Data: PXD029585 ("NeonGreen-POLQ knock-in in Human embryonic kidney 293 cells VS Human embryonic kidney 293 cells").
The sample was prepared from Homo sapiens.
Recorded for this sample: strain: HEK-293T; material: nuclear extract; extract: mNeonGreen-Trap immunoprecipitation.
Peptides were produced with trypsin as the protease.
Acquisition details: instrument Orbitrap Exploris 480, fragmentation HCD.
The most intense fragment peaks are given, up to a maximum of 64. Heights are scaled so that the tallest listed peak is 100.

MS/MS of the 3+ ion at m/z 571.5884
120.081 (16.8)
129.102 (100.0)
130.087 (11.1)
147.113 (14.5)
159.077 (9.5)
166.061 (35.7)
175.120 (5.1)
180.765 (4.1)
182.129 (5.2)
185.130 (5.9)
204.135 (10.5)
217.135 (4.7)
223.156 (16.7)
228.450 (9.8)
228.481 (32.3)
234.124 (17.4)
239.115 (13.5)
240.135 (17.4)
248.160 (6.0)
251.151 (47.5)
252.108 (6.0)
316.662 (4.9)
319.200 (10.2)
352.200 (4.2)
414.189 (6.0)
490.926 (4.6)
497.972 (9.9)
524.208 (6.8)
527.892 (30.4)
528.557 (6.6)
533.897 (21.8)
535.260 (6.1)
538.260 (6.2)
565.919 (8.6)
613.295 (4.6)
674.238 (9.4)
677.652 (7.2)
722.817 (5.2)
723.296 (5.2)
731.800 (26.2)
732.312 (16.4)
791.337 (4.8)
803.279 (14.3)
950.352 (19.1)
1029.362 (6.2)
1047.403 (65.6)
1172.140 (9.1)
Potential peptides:
1. LHTGEKPYM(ox)CTECGK (very high, 99%)
Formula: C71H113N19O24S3
Calculated mass: 1711.7368 Da
Precursor mass error: +3.8 ppm
Cleavages seen: 8 of 14
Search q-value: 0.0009
From protein: Zinc finger protein 630 (ZNF630, Q2M218)
Protein positions: 480-494
Protein's organism: Homo sapiens
Neutral mass: 1711.743 Da
Stretches of unproven order: G4-E5, Y8-C13
Assigned peaks: y1-18 = 129.102, y9 = 1047.403, b2 = 251.151, y13(2+) = 731.800, y14(3+) = 533.897, y8 = 950.352, a2 = 223.156, y1 = 147.113, y1-17 = 130.087, y2 = 204.135, precursor-17(3+) = 565.919, y9(2+) = 524.208, b5 = 538.260, y13-17(2+) = 723.296, y14-18(2+) = 791.337, b3 = 352.200